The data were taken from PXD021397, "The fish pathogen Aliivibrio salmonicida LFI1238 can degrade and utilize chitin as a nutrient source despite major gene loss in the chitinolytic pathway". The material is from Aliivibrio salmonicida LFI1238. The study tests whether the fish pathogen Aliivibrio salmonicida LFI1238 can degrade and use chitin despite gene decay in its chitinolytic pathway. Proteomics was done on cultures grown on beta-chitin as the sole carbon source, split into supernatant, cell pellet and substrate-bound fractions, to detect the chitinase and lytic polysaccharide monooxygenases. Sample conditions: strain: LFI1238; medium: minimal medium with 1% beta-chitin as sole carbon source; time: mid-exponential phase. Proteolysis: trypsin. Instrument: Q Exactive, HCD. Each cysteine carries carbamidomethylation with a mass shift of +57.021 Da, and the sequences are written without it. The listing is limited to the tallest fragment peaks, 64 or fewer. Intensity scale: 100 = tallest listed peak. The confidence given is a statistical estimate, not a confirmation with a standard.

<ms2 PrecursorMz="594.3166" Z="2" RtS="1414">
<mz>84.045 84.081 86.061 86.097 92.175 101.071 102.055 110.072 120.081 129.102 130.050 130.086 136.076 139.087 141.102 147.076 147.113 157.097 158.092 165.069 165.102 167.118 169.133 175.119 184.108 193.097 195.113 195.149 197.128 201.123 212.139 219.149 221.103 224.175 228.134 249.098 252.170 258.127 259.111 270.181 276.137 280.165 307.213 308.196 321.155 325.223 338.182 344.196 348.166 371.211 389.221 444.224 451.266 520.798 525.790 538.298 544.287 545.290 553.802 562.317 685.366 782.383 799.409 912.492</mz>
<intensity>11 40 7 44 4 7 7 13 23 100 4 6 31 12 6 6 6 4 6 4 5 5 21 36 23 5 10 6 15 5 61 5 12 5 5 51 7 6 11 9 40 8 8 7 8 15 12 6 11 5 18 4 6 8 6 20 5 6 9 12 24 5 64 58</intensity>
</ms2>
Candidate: M(+15.99)KLNFSIYR
Confidence: 0.99
Mass error: +1.5 ppm
Share of listed intensity explained: 56%
Peak assignments:
- 84.081: imm. K-NH3
- 86.097: imm. L/I
- 120.081: imm. F
- 136.076: imm. Y
- 158.092: y1-NH3
- 175.119: y1
- 201.123: SI internal
- 212.139: b2-CH4SO
- 228.134: LN internal
- 258.127: b2-H2O
- 259.111: b2-NH3
- 276.137: b2
- 321.155: y2-NH3
- 325.223: b3-CH4SO
- 338.182: y2
- 371.211: b3-H2O
- 389.221: b3
- 451.266: y3
- 520.798: y8 2+
- 538.298: y4
- 562.317: p-CH4SO 2+
- 685.366: y5
- 782.383: y6-NH3
- 799.409: y6
- 912.492: y7